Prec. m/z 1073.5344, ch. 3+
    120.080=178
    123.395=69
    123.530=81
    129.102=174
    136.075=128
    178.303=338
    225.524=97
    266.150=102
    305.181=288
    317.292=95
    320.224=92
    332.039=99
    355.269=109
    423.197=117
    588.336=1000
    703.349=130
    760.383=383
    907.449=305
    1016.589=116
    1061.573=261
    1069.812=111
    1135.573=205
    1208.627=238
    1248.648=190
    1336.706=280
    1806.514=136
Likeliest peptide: KILLEMGEFFQIQDDYLDLFGDPSVTGK (90%)
Mods: none; Elemental formula: C148H224N32O46S; Theoretical neutral mass: 3217.5893 Da; Mass error: -2.5 ppm; Matched intensity: 73%; Bond coverage: 11 of 27; Taxon: Homo sapiens; Measured neutral mass: 3217.581 Da
Peak annotations:
m/z 588.336: y6
m/z 760.383: y8
m/z 907.449: y9
m/z 305.181: y3
m/z 1336.706: b11
m/z 1061.573: b9
m/z 1208.627: b10
m/z 1135.573: y11
m/z 1248.648: y12
m/z 120.080: imm. F
m/z 129.102: y1-18
m/z 703.349: y7
m/z 136.075: imm. Y
m/z 355.269: b3

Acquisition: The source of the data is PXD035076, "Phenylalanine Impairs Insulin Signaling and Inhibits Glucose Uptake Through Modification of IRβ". Species sampled: Homo sapiens. Recorded for this sample: strain: HepG2; material: cells; genotype: ectopic expression of FLAG-tagged insulin receptor; extract: anti-FLAG immunoprecipitate of insulin receptor, on-bead trypsin digest. Proteins were subjected to digestion with trypsin. Fragmentation: HCD; instrument: Orbitrap Fusion Lumos.